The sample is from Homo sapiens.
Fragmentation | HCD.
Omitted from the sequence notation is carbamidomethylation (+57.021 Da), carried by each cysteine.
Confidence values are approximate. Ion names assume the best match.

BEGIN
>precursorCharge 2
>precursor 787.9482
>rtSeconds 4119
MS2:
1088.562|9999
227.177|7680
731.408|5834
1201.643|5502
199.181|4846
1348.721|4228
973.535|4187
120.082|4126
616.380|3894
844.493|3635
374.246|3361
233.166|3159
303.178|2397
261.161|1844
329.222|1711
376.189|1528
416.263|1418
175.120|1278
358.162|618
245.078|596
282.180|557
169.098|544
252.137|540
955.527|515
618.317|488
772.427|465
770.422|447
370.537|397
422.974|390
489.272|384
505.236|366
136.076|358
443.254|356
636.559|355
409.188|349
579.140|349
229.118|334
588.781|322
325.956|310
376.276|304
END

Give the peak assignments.
120.082 Imm-F; 175.120 y1; 199.181 a2; 227.177 b2; 229.118 int(LD); 233.166 int(LF-CO); 245.078 int(DE); 261.161 int(LF); 303.178 y3; 358.162 int(LDE); 374.246 b3; 376.189 int(FLD); 416.263 y4; 489.272 int(LFLD); 616.380 y6; 844.493 b7; 955.527 y9-H2O; 973.535 y9; 1088.562 y10; 1201.643 y11; 1348.721 y12

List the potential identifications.
ILFLDEIDSILGAR
Chance of being right: 0.99

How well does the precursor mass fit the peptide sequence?
The calculated m/z comes out at 787.9431, for an error of +6.5 ppm.